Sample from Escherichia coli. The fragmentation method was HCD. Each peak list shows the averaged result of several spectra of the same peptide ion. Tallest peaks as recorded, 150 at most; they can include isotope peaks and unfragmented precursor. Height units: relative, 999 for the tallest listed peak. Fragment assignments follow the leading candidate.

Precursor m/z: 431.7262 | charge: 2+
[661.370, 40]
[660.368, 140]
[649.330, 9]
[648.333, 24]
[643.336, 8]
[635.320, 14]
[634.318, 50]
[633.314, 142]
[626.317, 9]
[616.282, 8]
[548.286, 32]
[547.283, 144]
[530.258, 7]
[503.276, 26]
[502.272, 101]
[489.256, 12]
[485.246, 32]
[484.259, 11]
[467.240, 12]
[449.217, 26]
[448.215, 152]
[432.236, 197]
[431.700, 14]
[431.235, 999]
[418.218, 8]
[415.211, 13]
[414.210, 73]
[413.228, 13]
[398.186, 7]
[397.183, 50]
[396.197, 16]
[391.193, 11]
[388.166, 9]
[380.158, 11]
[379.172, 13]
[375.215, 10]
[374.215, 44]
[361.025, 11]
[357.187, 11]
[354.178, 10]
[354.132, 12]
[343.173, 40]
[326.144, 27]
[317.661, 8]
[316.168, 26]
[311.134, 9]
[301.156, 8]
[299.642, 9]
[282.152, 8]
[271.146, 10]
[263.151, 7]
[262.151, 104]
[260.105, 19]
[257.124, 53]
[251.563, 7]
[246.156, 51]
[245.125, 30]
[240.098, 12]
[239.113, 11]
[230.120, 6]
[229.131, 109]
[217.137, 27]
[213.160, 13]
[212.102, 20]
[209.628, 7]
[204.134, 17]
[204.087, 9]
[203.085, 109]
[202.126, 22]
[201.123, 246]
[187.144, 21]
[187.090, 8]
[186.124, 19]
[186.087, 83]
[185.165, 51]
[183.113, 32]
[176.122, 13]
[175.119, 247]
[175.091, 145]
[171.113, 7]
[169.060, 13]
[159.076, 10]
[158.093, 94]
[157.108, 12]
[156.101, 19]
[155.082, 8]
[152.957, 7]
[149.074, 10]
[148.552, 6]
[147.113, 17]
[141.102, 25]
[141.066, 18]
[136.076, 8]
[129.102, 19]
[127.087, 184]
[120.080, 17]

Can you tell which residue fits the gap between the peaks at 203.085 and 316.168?
The two peaks differ by 113.083; this matches leucine or isoleucine (L/I), residue mass 113.084.

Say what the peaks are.
175.119 (y1 +R); 262.151 (y2 +S); 391.193 (y3 +E); 448.215 (y4 +G); 547.283 (y5 +V); 660.368 (y6 +L); 203.085 (b2 +AM); 316.168 (b3 +L); 157.108 (y1-H2O); 158.093 (y1-NH3); 245.125 (y2-NH3); 530.258 (y5-NH3); 643.336 (y6-NH3); 175.091 (a2); 176.122 (y1 13C); 204.087 (b2 13C); 263.151 (y2 13C); 449.217 (y4 13C); 548.286 (y5 13C); 661.370 (y6 13C)

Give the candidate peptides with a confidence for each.
1. AMLVGESR | almost certain, 99%

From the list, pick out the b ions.
b2 and b3.

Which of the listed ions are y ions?
y1, y2, y3, y4, y5 and y6.

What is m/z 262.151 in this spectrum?
Identity of m/z 262.151: y2 - the last 2 residues (SR), charge 1+.